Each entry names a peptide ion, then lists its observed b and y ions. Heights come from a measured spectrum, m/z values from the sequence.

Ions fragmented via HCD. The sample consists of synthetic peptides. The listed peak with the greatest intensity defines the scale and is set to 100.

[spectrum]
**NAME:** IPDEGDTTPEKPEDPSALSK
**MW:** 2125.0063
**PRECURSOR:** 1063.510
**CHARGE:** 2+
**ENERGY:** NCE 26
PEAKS
602.351 <100> [y6]
1524.670 <40> [b14]
1297.663 <28> [y12]
943.473 <28> [y9]
1006.968 <24> [y19^2]
900.929 <18> [y17^2]
829.357 <17> [b8]
958.442 <13> [y18^2]
1183.548 <12> [b11]
627.262 <11> [b6]
234.145 <7> [y2]
1499.759 <7> [y14]
347.229 <7> [y3]
1071.568 <7> [y10]
946.942 <6> [b18^2]
990.458 <5> [b19^2]
836.407 <4> [y16^2]
1398.711 <4> [y13]
728.310 <4> [b7]
717.378 <4> [y7]
890.400 <4> [b17^2]
750.383 <3> [y14^2]
418.266 <3> [y4]
455.214 <3> [b4]
1409.643 <2> [b13]
1671.807 <2> [y16]
512.235 <2> [b5]
1892.876 <2> [b18]
147.113 <2> [y1]
211.144 <2> [b2]
505.298 <1> [y5]
1779.792 <1> [b17]
649.335 <1> [y12^2]
807.896 <1> [y15^2]
846.420 <1> [y8]

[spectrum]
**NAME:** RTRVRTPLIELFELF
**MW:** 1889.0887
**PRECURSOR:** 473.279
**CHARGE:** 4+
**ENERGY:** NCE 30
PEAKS
537.982 <100> [b13^3]
166.086 <91> [y1]
668.415 <81> [b11^2]
445.945 <69> [b11^3]
806.470 <65> [b13^2]
611.873 <51> [b10^2]
408.251 <48> [b10^3]
741.949 <43> [b12^2]
494.968 <35> [b12^3]
669.427 <21> [b5]
279.170 <16> [y2]
575.677 <11> [b14^3]
547.351 <5> [b9^2]
490.809 <3> [b8^2]
365.237 <3> [b9^3]

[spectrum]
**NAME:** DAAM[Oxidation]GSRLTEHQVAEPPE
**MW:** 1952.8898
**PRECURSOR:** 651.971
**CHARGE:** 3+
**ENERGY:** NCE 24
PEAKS
806.873 <100> [b15^2]
342.166 <46> [y3]
855.399 <22> [b16^2]
245.113 <20> [y2]
742.352 <11> [b14^2]
706.833 <10> [b13^2]
657.299 <6> [b12^2]
148.060 <4> [y1]
775.384 <4> [y14^2]
568.765 <1> [y10^2]
593.269 <1> [b11^2]
884.420 <1> [y16^2]
625.307 <1> [y11^2]
187.071 <1> [b2]
471.209 <1> [y4]
258.108 <1> [b3]
405.144 <1> [b4]

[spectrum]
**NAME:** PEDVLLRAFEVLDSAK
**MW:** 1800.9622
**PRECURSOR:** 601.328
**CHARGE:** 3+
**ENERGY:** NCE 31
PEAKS
788.441 <100> [y14^2]
852.962 <81> [y15^2]
227.103 <30> [b2]
681.393 <26> [y12^2]
730.927 <23> [y13^2]
305.182 <23> [y3]
342.130 <21> [b3]
147.113 <15> [y1]
624.851 <12> [y11^2]
585.811 <11> [b10^2]
635.346 <10> [b11^2]
749.401 <10> [b13^2]
568.309 <8> [y10^2]
420.209 <7> [y4]
441.198 <7> [b4]
218.150 <7> [y2]
632.361 <6> [y6]
533.293 <5> [y5]
412.237 <4> [b7^2]
554.282 <4> [b5]
761.404 <4> [y7]
447.756 <2> [b8^2]
979.509 <2> [y9]
1170.615 <2> [b10]
1269.684 <2> [b11]
521.290 <2> [b9^2]
908.472 <2> [y8]
792.917 <1> [b14^2]
691.888 <1> [b12^2]
823.467 <1> [b7]
1041.573 <1> [b9]

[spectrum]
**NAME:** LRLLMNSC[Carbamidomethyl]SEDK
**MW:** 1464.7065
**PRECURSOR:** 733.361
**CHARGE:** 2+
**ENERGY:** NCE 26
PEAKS
262.140 <100> [y2]
1319.608 <92> [b11]
1204.581 <91> [b10]
147.113 <61> [y1]
627.401 <29> [b5]
988.507 <25> [b8]
741.444 <25> [b6]
478.214 <25> [y4]
970.360 <22> [y8]
496.361 <20> [b4]
1075.539 <19> [b9]
828.476 <18> [b7]
839.320 <18> [y7]
1196.529 <17> [y10]
270.192 <8> [b2]
638.245 <8> [y5]
391.182 <8> [y3]
1083.445 <7> [y9]
660.308 <7> [b11^2]
383.277 <5> [b3]
676.818 <4> [y11^2]

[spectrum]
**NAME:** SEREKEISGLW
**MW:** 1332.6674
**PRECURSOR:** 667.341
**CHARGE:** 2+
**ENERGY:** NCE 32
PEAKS
205.097 <100> [y1]
1016.501 <94> [b9]
759.363 <71> [b6]
565.296 <63> [b10^2]
508.754 <61> [b9^2]
872.447 <56> [b7]
1129.585 <56> [b10]
318.181 <31> [y2]
630.321 <27> [b5]
959.479 <27> [b8]
436.727 <21> [b7^2]
480.243 <11> [b8^2]
502.226 <11> [b4]
380.185 <11> [b6^2]
373.183 <10> [b3]
462.235 <9> [y4]
559.304 <5> [y9^2]
217.082 <5> [b2]
375.203 <2> [y3]
575.319 <2> [y5]
315.664 <2> [b5^2]

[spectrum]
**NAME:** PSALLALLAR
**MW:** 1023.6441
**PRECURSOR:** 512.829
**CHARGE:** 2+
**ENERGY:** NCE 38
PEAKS
927.599 <100> [y9]
656.445 <92> [y6]
256.129 <91> [b3]
543.361 <71> [y5]
840.567 <58> [y8]
769.529 <52> [y7]
185.092 <43> [b2]
175.119 <34> [y1]
369.213 <27> [b4]
472.324 <17> [y4]
246.156 <9> [y2]
359.240 <9> [y3]